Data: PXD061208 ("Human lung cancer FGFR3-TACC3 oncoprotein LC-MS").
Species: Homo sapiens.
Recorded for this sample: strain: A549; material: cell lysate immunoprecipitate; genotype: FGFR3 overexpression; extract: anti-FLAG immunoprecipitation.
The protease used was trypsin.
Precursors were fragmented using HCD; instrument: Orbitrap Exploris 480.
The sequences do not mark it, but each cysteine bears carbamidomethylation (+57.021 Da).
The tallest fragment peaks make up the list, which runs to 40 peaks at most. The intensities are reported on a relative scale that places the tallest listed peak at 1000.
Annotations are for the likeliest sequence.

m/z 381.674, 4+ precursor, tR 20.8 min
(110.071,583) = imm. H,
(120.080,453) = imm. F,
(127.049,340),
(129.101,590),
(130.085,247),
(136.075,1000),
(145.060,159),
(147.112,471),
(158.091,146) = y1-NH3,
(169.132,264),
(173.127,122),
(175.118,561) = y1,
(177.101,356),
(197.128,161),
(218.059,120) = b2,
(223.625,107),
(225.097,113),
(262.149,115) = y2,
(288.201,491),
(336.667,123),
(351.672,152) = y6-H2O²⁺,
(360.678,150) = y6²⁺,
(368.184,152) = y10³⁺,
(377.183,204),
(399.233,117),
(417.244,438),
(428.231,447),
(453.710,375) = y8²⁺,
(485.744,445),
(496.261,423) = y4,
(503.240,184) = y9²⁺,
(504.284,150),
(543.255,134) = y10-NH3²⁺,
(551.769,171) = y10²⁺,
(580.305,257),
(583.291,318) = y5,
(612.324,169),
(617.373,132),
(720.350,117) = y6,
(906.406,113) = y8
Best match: GCGFPVGEHSPHSR
Estimated confidence: 99%
Chemical formula: C64H94N22O20S | Cleavages seen: 9 of 13 | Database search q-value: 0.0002 | Neutral mass: 1522.667 Da | Residues whose order the peaks leave open: G1-C2, G3-F4, G7-E8, P11-H12